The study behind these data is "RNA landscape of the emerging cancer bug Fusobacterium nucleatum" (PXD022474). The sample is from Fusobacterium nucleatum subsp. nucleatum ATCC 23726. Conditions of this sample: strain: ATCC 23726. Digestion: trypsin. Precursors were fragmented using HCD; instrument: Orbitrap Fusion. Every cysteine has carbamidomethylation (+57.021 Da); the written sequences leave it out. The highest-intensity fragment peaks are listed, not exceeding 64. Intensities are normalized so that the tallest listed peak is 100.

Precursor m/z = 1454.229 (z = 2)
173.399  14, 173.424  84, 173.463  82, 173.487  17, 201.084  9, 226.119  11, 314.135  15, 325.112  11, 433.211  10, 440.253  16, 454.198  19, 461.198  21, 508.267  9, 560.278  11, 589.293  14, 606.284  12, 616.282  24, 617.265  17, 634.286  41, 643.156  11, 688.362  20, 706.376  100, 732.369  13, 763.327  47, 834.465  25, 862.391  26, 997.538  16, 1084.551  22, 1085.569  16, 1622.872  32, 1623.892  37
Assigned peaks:
ion	m/z
y(6)+	706.376
b(6)+	763.327
b(5)+	634.286
y(14)+	1622.872
b(7)+	862.391
y(7)+	834.465
b(5)-H2O+	616.282
y(9)+	1084.551
internal PTDF	461.198
y(6)-H2O+	688.362
b(4)-NH3+	454.198
b(5)-NH3+	617.265
y(8)+	997.538
internal PTD	314.135
a(5)+	606.284
b(3)-H2O+	325.112
y(4)+	508.267
a(2)+	201.084
Possible peptides:
1. (+26.02)-DSNKYEVYM(+15.99)LPTLQVSYKPTDFVK: 40%
2. other: 60%
Precursor neutral mass: 2906.443 Da